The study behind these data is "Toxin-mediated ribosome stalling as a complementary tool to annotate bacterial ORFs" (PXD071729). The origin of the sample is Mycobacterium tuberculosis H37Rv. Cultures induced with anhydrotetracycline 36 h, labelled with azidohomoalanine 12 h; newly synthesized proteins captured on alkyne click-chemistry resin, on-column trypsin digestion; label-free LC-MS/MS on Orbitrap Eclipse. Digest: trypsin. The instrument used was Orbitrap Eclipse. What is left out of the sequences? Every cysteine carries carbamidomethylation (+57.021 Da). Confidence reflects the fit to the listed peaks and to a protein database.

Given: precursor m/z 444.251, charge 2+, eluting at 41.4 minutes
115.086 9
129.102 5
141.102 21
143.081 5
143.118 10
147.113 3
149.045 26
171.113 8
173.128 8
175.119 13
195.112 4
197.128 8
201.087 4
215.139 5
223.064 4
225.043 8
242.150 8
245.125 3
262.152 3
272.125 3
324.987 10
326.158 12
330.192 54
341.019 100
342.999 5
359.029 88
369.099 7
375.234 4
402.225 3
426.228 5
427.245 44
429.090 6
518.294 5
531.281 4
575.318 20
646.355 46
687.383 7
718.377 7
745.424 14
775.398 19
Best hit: AAVAEALSR (99%)
PTMs: none
Molecular formula: C37H66N12O13
Monoisotopic mass: 886.4872 Da
Bond coverage: 6 of 8
From protein: UDP-N-acetylmuramoylalanine--D-glutamate ligase (murD, P9WJL5)
Location: 393-401
Protein's organism: Mycobacterium tuberculosis
Order not shown by the fragments: E5-A6
Fragment ions:
a2 115.086
b2 143.081
y1 175.119
b3 242.150
y2-NH3 245.125
y2 262.152
int AEA 272.125
y3 375.234
y5 575.318
y6 646.355
y7 745.424